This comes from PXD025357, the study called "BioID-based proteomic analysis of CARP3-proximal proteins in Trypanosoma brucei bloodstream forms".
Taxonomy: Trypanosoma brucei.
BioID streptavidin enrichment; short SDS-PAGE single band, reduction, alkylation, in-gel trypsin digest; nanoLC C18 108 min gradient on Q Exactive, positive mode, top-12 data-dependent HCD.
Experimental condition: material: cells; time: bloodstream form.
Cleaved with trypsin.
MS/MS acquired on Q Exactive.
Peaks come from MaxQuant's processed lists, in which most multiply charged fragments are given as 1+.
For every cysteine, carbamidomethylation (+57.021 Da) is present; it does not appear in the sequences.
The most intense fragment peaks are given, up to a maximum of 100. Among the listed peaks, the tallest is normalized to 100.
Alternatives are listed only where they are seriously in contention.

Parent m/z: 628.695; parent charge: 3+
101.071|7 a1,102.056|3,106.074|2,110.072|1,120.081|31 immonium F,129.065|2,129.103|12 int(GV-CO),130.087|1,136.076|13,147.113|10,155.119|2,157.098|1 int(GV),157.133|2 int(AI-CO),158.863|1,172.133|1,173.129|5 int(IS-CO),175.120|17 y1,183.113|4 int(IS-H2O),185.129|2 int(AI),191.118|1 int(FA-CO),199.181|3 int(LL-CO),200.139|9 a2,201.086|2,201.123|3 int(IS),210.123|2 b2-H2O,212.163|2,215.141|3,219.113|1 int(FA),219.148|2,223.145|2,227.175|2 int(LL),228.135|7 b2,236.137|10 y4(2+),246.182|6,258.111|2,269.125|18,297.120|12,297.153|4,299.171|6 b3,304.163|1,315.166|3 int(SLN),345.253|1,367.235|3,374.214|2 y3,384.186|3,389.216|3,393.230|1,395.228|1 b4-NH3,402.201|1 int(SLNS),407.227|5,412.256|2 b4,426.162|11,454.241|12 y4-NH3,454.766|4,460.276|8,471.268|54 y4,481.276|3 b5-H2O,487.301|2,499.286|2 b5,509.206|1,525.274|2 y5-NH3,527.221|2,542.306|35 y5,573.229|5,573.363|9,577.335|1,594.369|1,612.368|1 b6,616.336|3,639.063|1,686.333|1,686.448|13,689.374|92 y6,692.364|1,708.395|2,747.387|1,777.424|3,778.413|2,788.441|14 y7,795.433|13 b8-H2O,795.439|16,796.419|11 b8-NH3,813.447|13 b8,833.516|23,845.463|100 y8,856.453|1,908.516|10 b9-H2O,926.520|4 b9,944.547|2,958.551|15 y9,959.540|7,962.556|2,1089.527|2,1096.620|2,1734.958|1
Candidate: QVAISLNSLLGVFAPAQR (confident)
Elemental formula: C85H142N24O24 | Calculated mass: 1883.0629 Da | Bond coverage: 14 of 17 | Precursor neutral mass: 1883.063 Da